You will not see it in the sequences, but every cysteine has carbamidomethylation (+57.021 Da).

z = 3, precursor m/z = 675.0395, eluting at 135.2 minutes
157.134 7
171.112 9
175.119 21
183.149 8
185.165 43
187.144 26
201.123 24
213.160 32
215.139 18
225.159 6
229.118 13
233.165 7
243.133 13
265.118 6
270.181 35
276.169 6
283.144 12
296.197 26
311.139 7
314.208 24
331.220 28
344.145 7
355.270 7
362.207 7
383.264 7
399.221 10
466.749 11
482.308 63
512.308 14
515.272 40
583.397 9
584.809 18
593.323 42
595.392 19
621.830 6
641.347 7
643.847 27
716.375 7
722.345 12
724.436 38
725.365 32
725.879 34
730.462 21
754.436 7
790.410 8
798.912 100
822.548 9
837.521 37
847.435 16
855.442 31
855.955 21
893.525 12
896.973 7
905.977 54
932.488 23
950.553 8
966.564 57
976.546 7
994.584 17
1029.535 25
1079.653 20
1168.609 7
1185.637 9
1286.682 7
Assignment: unidentified
Precursor neutral mass: 2022.097 Da

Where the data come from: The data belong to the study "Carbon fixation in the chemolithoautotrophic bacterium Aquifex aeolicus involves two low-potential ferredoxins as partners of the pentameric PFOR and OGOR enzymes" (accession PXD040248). The sample originates from Aquifex aeolicus. The sample: strain: VF5; material: cells; medium: SME mineral medium with thiosulfate under H2/CO2; time: late exponential phase; extract: total protein extract (5% SDS), S-Trap digestion. Protease used: trypsin. Spectra were recorded on Q Exactive using HCD fragmentation.